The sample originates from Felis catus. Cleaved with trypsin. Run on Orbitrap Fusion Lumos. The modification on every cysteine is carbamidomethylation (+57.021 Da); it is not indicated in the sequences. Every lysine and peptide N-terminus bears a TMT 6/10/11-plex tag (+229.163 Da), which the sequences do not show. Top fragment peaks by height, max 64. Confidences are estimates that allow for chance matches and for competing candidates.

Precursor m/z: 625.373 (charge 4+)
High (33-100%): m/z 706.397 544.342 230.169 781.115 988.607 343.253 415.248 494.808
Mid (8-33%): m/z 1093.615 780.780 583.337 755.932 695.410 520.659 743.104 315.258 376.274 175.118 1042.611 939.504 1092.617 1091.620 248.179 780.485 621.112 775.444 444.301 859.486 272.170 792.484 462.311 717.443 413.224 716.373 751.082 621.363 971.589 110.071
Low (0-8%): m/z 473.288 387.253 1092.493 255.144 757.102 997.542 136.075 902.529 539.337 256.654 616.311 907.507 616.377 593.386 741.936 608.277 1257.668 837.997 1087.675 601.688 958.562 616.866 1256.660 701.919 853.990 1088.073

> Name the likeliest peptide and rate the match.
GQPALQDKDVPVYKPR, probability 99%

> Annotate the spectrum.
  175.118 y1
  272.170 y2
  792.484 y4
  988.607 y6
  494.808 y6²⁺
  1087.675 y7
  544.342 y7²⁺
  780.485 y9²⁺
  520.659 y9³⁺
  837.997 y10²⁺
  601.688 y11³⁺
  958.562 y12²⁺
  1042.611 y14²⁺
  695.410 y14³⁺
  415.248 b2
  583.337 b4
  939.504 b7
  706.397 b9²⁺
  755.932 b10²⁺
  853.990 b12²⁺
  743.104 b14³⁺
  255.144 y2-NH3
  971.589 y6-NH3
  387.253 a2
  621.112 precursor-NH3⁴⁺
  473.288 int DK
  716.373 int QDKD
  717.443 int PVYK
  136.075 Y immonium
  230.169 cleaved tag
  621.363 precursor-NH3⁴⁺ isotope